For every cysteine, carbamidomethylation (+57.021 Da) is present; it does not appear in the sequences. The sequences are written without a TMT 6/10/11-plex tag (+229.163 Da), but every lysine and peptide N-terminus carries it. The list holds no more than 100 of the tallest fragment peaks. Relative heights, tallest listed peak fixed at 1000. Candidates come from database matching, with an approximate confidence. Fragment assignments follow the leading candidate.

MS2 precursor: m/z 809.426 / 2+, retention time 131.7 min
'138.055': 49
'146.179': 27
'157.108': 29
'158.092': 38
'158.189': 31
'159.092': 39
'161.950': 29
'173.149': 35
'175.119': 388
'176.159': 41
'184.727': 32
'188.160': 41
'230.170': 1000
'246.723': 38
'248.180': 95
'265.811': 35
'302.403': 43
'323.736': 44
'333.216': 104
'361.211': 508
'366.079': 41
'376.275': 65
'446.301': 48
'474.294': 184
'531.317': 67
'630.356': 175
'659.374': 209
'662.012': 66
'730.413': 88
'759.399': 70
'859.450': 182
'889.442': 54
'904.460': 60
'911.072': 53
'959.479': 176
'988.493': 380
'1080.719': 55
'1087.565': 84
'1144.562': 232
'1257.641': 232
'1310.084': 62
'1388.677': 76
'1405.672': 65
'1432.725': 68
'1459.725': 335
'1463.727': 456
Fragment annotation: 175.119: y1 | 630.356: y5 | 759.399: y6 | 959.479: y8 | 1144.562: y10 | 1257.641: y11 | 361.211: b1 | 474.294: b2 | 531.317: b3 | 659.374: b4 | 730.413: b5 | 859.450: b6 | 988.493: b7 | 1087.565: b8 | 157.108: y1-H2O | 158.092: y1-NH3 | 333.216: a1 | 446.301: a2 | 230.170: tag ion
Match: MLGQAEEVVQER
Match confidence: confident, 99%
Modifications: only the fixed ones
Formula: C65[13C]4H117N18[15N]O23S
Monoisotopic mass: 1616.8395 Da
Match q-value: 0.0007

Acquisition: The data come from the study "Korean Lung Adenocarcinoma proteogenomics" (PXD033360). The sample was sourced from Homo sapiens. Recorded for this sample: material: lung tissue; clinical group: never-smoker lung adenocarcinoma without EGFR or ALK alteration; extract: tryptic peptides, high-pH reversed-phase fraction, global proteome; fraction: 5. The peptides result from digestion with trypsin. Recorded with HCD fragmentation (instrument: Q Exactive).